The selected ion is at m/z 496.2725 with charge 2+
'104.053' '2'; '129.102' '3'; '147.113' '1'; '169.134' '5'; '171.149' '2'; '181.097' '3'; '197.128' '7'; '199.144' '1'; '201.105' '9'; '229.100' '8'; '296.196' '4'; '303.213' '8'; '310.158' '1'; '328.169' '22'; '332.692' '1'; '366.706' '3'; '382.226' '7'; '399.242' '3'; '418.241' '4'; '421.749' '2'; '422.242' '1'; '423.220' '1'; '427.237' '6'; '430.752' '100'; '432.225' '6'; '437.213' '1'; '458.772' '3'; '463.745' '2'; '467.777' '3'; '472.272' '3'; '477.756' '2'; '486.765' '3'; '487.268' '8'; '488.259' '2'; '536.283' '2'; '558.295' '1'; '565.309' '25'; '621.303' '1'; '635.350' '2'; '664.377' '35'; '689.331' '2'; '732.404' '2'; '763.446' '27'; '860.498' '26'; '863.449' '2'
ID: MPVVFDRK - very strong
Cleavages seen: 7 of 7
Precursor neutral mass: 990.530 Da
Stretches of unproven order: none
Annotated peaks:
| m/z | ion |
|---|---|
| 104.053 | immonium M |
| 129.102 | y1-H2O |
| 147.113 | y1 |
| 169.134 | int PV-CO |
| 171.149 | int VV-CO |
| 197.128 | int PV |
| 199.144 | int VV |
| 201.105 | a2 |
| 229.100 | b2 |
| 296.196 | int PVV |
| 303.213 | y2 |
| 310.158 | b3-H2O |
| 328.169 | b3 |
| 332.692 | y5 2+ |
| 382.226 | y6 2+ |
| 399.242 | a4 |
| 418.241 | y3 |
| 421.749 | y7-H2O 2+ |
| 422.242 | y7-NH3 2+ |
| 423.220 | b7 2+ |
| 427.237 | b4 |
| 430.752 | y7 2+ |
| 487.268 | p-H2O 2+ |
| 558.295 | int PVVFD |
| 565.309 | y4 |
| 664.377 | y5 |
| 689.331 | b6 |
| 763.446 | y6 |
| 860.498 | y7 |

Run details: Experimental condition: run type: standard. The technique used to fragment the peptides was HCD. The sample consists of synthetic peptides.